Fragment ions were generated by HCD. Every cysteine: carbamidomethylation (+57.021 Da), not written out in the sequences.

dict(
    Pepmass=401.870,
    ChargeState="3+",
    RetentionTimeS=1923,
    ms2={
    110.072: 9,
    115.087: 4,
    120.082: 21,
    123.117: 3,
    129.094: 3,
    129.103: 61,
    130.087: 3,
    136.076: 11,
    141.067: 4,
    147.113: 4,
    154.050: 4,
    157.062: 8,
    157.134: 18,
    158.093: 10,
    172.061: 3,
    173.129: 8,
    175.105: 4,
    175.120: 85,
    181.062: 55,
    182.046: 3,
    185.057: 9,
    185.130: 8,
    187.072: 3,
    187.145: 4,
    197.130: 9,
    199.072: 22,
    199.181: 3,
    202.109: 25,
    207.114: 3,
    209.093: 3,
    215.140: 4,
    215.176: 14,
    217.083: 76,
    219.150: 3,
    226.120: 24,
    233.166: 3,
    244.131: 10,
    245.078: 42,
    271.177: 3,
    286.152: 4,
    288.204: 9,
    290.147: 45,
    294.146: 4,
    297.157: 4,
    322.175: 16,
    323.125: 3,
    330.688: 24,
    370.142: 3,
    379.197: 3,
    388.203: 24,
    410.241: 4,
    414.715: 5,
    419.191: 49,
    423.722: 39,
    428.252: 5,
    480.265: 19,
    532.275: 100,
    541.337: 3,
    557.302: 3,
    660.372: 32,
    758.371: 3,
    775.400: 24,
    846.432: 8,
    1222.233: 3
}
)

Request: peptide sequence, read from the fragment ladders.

The neutral mass of the precursor (m/z 401.870, 3+) is 1202.588 Da.

y series read C-terminus first; origin at water plus a proton (19.018):
y1 175.120: +156.102 = R
y2 290.147: +115.027 = D
y3 419.191: +129.044 = E
y4 532.275: +113.084 = L/I
y5 660.372: +128.097 = K
y6 775.400: +115.028 = D
y7 846.432: +71.032 = A
Remainder from the last y ion to MH+: 357.16 = a gap, not read here

Putting the steps together: {357.16}ADKLEDR. This is not a full sequence. Each L may be isoleucine.

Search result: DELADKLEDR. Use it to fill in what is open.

357.16: DEL, 357.154 by calculation
Peptide mass: 1202.578 Da (calculated).

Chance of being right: 0.99
Labelled peaks: 157.134 [internal LA-CO], 158.093 [y1-NH3], 175.120 [y1], 185.130 [internal LA], 187.072 [internal AD], 217.083 [a2], 244.131 [internal DK], 245.078 [b2], 290.147 [y2], 322.175 [y5-NH3²⁺], 330.688 [y5²⁺], 379.197 [y6-H2O²⁺], 388.203 [y6²⁺], 414.715 [y7-H2O²⁺], 419.191 [y3], 423.722 [y7²⁺], 428.252 [internal LADK], 480.265 [y8²⁺], 532.275 [y4], 660.372 [y5], 758.371 [y6-NH3], 775.400 [y6], 846.432 [y7]